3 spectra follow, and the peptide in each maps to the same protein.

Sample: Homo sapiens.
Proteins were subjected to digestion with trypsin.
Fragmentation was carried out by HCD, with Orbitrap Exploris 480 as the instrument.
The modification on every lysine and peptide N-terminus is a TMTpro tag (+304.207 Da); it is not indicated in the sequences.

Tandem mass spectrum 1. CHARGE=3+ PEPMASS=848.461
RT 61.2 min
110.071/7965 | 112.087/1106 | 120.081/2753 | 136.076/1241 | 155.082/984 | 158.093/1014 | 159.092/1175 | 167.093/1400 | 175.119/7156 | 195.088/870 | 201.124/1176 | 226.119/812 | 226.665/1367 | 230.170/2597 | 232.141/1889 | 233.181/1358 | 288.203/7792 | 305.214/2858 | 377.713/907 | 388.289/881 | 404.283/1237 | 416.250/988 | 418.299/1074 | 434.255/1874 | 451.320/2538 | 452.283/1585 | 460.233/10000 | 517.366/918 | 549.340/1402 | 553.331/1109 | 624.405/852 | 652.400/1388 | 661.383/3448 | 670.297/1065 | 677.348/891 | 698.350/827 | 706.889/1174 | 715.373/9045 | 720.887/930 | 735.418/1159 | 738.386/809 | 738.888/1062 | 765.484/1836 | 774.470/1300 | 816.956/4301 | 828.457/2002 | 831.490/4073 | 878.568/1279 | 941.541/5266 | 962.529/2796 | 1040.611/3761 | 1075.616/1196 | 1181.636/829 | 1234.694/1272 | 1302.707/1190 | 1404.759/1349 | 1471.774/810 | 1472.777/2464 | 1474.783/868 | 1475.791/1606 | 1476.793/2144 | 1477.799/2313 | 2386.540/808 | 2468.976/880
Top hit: ELGGLGMLSM(ox)GHVLIPQSDLR, 0.99
Fragment ions:
110.071/7965 Imm-H | 112.087/1106 Imm-R-NH3 | 120.081/2753 n/a | 136.076/1241 n/a | 155.082/984 n/a | 158.093/1014 y1-NH3+ | 159.092/1175 n/a | 167.093/1400 int(GH-CO) | 175.119/7156 y1+ | 195.088/870 int(GH) | 201.124/1176 int(LS) | 226.119/812 int(PQ) | 226.665/1367 n/a | 230.170/2597 n/a | 232.141/1889 n/a | 233.181/1358 n/a | 288.203/7792 y2+ | 305.214/2858 tag ion | 377.713/907 n/a | 388.289/881 n/a | 404.283/1237 n/a | 416.250/988 n/a | 418.299/1074 n/a | 434.255/1874 b1+ | 451.320/2538 n/a | 452.283/1585 n/a | 460.233/10000 n/a | 517.366/918 n/a | 549.340/1402 n/a | 553.331/1109 n/a | 624.405/852 n/a | 652.400/1388 n/a | 661.383/3448 b4+ | 670.297/1065 n/a | 677.348/891 n/a | 698.350/827 y6-NH3+ | 706.889/1174 n/a | 715.373/9045 y6+ | 720.887/930 n/a | 735.418/1159 n/a | 738.386/809 n/a | 738.888/1062 n/a | 765.484/1836 n/a | 774.470/1300 b5+ | 816.956/4301 n/a | 828.457/2002 y7+ | 831.490/4073 b6+ | 878.568/1279 n/a | 941.541/5266 y8+ | 962.529/2796 b7+ | 1040.611/3761 y9+ | 1075.616/1196 b8+ | 1181.636/829 n/a | 1234.694/1272 y11+ | 1302.707/1190 b11-CH4SO+ | 1404.759/1349 y13-CH4SO+ | 1471.774/810 n/a | 1472.777/2464 n/a | 1474.783/868 n/a | 1475.791/1606 n/a | 1476.793/2144 n/a | 1477.799/2313 n/a | 2386.540/808 n/a | 2468.976/880 n/a

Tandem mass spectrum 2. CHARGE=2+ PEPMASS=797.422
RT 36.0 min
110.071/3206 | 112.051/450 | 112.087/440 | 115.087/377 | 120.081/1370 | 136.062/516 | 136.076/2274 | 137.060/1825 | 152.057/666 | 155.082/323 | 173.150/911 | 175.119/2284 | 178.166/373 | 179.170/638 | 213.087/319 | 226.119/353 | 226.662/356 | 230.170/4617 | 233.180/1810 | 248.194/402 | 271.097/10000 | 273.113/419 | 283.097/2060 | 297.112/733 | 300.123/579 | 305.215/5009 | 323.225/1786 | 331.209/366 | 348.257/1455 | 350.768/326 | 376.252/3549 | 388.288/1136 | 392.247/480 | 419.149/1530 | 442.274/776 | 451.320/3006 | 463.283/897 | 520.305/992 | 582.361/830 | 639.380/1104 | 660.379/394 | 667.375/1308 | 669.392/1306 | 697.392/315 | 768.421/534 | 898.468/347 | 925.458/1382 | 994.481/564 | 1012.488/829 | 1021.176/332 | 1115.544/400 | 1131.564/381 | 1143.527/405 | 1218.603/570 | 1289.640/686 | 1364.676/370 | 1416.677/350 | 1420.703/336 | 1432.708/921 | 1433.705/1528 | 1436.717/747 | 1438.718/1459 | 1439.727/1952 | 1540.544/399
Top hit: ASGFEESMK, 0.99
Fragment ions:
110.071/3206 n/a | 112.051/450 n/a | 112.087/440 n/a | 115.087/377 n/a | 120.081/1370 Imm-F | 136.062/516 n/a | 136.076/2274 n/a | 137.060/1825 n/a | 152.057/666 n/a | 155.082/323 n/a | 173.150/911 n/a | 175.119/2284 n/a | 178.166/373 n/a | 179.170/638 n/a | 213.087/319 n/a | 226.119/353 n/a | 226.662/356 n/a | 230.170/4617 n/a | 233.180/1810 n/a | 248.194/402 n/a | 271.097/10000 n/a | 273.113/419 n/a | 283.097/2060 n/a | 297.112/733 n/a | 300.123/579 n/a | 305.215/5009 tag ion | 323.225/1786 n/a | 331.209/366 n/a | 348.257/1455 a1+ | 350.768/326 n/a | 376.252/3549 b1+ | 388.288/1136 n/a | 392.247/480 n/a | 419.149/1530 n/a | 442.274/776 n/a | 451.320/3006 y1+ | 463.283/897 b2+ | 520.305/992 b3+ | 582.361/830 y2+ | 639.380/1104 a4+ | 660.379/394 n/a | 667.375/1308 b4+ | 669.392/1306 y3+ | 697.392/315 n/a | 768.421/534 n/a | 898.468/347 n/a | 925.458/1382 b6+ | 994.481/564 b7-H2O+ | 1012.488/829 b7+ | 1021.176/332 n/a | 1115.544/400 a8+ | 1131.564/381 y7+ | 1143.527/405 b8+ | 1218.603/570 y8+ | 1289.640/686 n/a | 1364.676/370 n/a | 1416.677/350 n/a | 1420.703/336 n/a | 1432.708/921 n/a | 1433.705/1528 n/a | 1436.717/747 n/a | 1438.718/1459 n/a | 1439.727/1952 n/a | 1540.544/399 n/a

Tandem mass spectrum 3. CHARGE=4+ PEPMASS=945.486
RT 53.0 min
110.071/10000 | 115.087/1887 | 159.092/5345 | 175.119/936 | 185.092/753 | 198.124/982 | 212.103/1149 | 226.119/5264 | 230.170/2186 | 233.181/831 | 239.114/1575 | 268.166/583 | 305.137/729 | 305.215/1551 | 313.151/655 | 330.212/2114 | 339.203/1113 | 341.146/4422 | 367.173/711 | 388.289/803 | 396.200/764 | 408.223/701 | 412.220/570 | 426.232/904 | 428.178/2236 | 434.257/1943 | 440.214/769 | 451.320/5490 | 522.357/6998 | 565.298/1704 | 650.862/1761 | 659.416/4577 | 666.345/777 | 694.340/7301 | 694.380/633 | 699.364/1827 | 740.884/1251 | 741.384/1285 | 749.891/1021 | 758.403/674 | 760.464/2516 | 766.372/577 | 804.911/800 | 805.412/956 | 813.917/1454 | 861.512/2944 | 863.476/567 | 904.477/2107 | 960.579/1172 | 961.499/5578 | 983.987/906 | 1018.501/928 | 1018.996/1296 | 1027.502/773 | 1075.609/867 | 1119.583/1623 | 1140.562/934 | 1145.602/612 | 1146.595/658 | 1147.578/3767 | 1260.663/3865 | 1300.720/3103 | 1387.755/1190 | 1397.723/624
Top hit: EMEPLGWIHTQPNESPQLSPQDVTTHAK, 0.99
Fragment ions:
110.071/10000 Imm-H | 115.087/1887 n/a | 159.092/5345 Imm-W | 175.119/936 n/a | 185.092/753 int(SP) | 198.124/982 int(QP-CO) | 212.103/1149 int(PN) | 226.119/5264 int(QP) | 230.170/2186 n/a | 233.181/831 n/a | 239.114/1575 int(HT) | 268.166/583 int(PLG) | 305.137/729 n/a | 305.215/1551 tag ion | 313.151/655 int(SPQ) | 330.212/2114 y3++ | 339.203/1113 int(PQL) | 341.146/4422 int(PNE) | 367.173/711 int(HTQ) | 388.289/803 n/a | 396.200/764 n/a | 408.223/701 n/a | 412.220/570 n/a | 426.232/904 int(SPQL) | 428.178/2236 int(PNES) | 434.257/1943 b1+ | 440.214/769 int(PQDV) | 451.320/5490 y1+ | 522.357/6998 y2+ | 565.298/1704 b2+ | 650.862/1761 y9++ | 659.416/4577 y3+ | 666.345/777 a3+ | 694.340/7301 b3+ | 694.380/633 y10++ | 699.364/1827 b9++ | 740.884/1251 b10-H2O++ | 741.384/1285 b10-H2O++ isotope | 749.891/1021 b10++ | 758.403/674 n/a | 760.464/2516 y4+ | 766.372/577 n/a | 804.911/800 b11-H2O++ | 805.412/956 b11-H2O++ isotope | 813.917/1454 b11++ | 861.512/2944 y5+ | 863.476/567 y13++ | 904.477/2107 b5+ | 960.579/1172 y6+ | 961.499/5578 b6+ | 983.987/906 b14++ | 1018.501/928 b15-H2O++ | 1018.996/1296 b15-NH3++ | 1027.502/773 b15++ | 1075.609/867 y7+ | 1119.583/1623 a7+ | 1140.562/934 n/a | 1145.602/612 n/a | 1146.595/658 n/a | 1147.578/3767 b7+ | 1260.663/3865 b8+ | 1300.720/3103 y9+ | 1387.755/1190 y10+ | 1397.723/624 b9+

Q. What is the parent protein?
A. Pre-mRNA-processing-splicing factor 8 (PRPF8, Q6P2Q9).